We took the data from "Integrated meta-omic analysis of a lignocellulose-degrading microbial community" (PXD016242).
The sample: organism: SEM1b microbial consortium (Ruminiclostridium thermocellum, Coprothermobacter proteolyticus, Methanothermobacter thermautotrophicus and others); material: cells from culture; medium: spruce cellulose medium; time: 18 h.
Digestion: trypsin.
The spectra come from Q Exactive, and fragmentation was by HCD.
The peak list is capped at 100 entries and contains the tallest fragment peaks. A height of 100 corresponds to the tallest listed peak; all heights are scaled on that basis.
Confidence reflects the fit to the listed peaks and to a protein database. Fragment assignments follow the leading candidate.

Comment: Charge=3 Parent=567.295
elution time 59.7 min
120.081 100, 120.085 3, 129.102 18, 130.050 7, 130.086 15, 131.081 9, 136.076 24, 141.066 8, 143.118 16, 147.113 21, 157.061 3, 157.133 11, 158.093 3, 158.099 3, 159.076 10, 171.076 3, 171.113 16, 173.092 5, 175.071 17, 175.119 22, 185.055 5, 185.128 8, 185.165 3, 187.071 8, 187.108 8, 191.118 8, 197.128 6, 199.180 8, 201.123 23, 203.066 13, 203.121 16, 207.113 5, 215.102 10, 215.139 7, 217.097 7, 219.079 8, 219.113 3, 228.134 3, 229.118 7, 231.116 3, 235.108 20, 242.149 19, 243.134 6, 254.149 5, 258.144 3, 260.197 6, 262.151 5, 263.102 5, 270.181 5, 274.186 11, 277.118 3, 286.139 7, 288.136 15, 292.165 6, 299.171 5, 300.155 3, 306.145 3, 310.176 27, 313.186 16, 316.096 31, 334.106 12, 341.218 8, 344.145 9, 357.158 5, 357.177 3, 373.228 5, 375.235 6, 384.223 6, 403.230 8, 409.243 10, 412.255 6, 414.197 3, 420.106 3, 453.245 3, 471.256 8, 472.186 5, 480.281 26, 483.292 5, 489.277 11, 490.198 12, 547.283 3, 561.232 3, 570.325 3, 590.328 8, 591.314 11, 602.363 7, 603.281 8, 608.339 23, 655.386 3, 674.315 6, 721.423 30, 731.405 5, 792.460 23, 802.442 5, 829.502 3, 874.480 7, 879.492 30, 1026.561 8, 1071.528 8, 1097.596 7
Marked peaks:
147.113 y1
310.176 y2
409.243 y3
480.281 y4
608.339 y5
721.423 y6
792.460 y7
879.492 y8
1026.561 y9
1097.596 y10
203.066 b2
334.106 b3
490.198 b5
603.281 b6
674.315 b7
129.102 y1-18
130.086 y1-17
292.165 y2-18
591.314 y5-17
185.055 b2-18
316.096 b3-18
472.186 b5-18
175.071 a2
131.081 int SA-28
141.066 int SA-18
143.118 int GI-28
157.133 int IA-28
159.076 int SA
171.113 int GI
185.128 int IA
191.118 int AF-28
203.121 int MV-28
207.113 int FS-28
217.097 int FS-18
219.079 int SM
219.113 int AF
231.116 int MV
235.108 int FS
242.149 int LQ
270.181 int VGI
288.136 int MVG
299.171 int QAV
306.145 int AFS
313.186 int ALQ
341.218 int VGIA
384.223 int ALQA
412.255 int LQAV
120.081 imm. F
136.076 imm. Y
Possible sequences:
1. DSMVGIAFSALQAVYK - 99%
Modifications: none; Chemical formula: C77H122N18O23S; Theoretical neutral mass: 1698.8651 Da; Share of listed intensity explained: 70%; Cleavages seen: 13 of 15; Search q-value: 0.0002; Species: Acetivibrio thermocellus; Neutral mass: 1698.863 Da
Probably mixed in: DFFETALAAELNLSR (3+), giving y1 175.119, y2 262.151, b2 263.102, y3 375.235, y4 489.277, y5 602.363, y6 731.405, y7 802.442